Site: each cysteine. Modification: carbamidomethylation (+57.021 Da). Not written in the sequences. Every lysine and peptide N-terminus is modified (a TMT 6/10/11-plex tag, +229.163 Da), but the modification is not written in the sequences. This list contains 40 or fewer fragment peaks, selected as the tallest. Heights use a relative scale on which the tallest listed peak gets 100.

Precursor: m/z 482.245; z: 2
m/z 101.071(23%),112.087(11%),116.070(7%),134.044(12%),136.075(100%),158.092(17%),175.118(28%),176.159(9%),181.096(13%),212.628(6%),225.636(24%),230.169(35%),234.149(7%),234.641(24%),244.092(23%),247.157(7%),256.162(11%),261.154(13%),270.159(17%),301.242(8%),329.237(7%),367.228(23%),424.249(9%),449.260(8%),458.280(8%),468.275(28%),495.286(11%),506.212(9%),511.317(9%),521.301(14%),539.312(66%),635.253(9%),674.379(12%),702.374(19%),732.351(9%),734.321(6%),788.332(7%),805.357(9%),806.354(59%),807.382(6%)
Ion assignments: y1 +R at 175.118, y5 at 506.212, y6 +E at 635.253, b1 +V at 329.237, b2 +E at 458.280, b5 +CGG at 732.351, y1-NH3 at 158.092, a1 at 301.242, immonium R-NH3 at 112.087, tag ion at 230.169
Peptide candidates:
- VECGGGR, probability 90%
Modified residues: only the fixed ones
Formula: C35[13C]4H67N12[15N]O13S
Calculated monoisotopic mass: 962.4807 Da
Intensity explained: 20%
Cleavages seen: 4 of 6
Protein match: Aldehyde dehydrogenase domain-containing protein (NEMVEDRAFT_v1g245626, A7SJA5)
Species: Nematostella vectensis
Stretches of unproven order: C3-G5

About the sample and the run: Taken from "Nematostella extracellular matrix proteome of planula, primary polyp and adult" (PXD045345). The analysed material came from Nematostella vectensis. The digestion used trypsin. MS instrument: Q Exactive.